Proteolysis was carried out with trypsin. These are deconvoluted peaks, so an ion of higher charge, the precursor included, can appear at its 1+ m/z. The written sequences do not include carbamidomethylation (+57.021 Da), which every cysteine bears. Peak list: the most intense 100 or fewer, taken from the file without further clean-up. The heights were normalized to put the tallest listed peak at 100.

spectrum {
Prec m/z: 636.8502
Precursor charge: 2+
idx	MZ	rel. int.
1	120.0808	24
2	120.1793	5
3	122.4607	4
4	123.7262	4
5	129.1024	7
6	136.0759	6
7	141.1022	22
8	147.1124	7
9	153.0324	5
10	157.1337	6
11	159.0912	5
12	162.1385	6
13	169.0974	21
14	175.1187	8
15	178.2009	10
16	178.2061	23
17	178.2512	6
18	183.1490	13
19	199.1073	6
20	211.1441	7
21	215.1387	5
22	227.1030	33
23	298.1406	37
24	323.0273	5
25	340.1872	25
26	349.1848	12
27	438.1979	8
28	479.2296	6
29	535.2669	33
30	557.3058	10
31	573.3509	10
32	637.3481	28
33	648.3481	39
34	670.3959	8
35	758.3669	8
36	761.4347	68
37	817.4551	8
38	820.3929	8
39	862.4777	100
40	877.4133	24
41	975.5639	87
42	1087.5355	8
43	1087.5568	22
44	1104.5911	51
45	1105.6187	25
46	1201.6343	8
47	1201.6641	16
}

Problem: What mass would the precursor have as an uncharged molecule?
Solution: 1271.686 Da; that is (m/z − 1.00728) times 2.

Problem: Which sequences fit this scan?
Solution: {"APELTLLWSSR": 0.99}

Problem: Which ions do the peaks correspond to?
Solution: y1 at 175.1187, y3 at 349.1848, y4 at 535.2669, y5 at 648.3481, y6 at 761.4347, y7 at 862.4777, y8 at 975.5639, y9 at 1104.5911, y10 at 1201.6641, b2 at 169.0974, b3 at 298.1406, a2 at 141.1022, internal PE-CO at 199.1073, internal LT at 215.1387, internal PE at 227.1030, internal PEL at 340.1872, immonium W at 159.0912

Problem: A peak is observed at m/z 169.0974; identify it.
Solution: Peak at m/z 169.0974, assigned b2: the first 2 residues (AP), charge 1+.

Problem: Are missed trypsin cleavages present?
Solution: There are none.

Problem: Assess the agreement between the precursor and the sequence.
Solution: The m/z calculates to 636.8510, so the error is -1.2 ppm.